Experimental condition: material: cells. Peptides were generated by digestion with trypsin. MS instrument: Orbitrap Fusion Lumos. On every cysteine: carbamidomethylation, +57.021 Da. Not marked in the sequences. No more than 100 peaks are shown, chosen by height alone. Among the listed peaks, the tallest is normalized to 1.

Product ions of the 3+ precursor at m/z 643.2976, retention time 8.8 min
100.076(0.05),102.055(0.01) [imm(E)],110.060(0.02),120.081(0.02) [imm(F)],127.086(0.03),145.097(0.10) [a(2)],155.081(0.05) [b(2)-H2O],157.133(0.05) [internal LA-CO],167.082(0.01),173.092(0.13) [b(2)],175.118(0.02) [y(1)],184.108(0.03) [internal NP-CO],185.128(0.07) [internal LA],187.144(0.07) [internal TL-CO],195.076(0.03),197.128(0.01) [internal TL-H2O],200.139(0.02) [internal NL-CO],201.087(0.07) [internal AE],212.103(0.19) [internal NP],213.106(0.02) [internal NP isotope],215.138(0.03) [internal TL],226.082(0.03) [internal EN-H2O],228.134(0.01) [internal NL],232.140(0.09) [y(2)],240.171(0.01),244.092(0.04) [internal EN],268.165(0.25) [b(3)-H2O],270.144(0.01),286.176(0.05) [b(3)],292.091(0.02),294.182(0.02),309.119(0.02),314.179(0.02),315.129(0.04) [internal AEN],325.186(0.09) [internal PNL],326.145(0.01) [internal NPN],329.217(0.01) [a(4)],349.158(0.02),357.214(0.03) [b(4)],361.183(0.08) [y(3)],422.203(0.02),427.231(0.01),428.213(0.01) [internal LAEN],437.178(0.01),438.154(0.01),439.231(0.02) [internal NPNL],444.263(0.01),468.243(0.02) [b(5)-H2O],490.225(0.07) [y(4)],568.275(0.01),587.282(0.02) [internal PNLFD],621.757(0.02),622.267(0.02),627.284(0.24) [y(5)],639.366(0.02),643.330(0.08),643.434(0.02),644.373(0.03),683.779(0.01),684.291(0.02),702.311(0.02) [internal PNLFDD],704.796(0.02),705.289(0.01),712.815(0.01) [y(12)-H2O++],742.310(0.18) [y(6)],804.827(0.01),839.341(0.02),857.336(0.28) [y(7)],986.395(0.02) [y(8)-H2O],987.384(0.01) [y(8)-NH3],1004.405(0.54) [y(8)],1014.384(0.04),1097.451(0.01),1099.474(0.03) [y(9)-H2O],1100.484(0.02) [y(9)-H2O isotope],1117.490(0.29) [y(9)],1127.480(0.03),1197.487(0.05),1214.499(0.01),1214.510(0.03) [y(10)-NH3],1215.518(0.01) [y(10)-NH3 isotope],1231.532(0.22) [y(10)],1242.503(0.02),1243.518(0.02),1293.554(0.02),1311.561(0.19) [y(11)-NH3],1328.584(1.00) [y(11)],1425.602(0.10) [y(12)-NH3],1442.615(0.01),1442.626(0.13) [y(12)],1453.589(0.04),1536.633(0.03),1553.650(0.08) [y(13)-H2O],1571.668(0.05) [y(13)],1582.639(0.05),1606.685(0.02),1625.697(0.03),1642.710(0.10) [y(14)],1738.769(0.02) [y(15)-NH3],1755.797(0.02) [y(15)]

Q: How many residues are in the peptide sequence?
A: 17 residues.

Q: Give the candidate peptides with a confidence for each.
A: ATLAENPNLFDDHEEGR (prob. 0.99)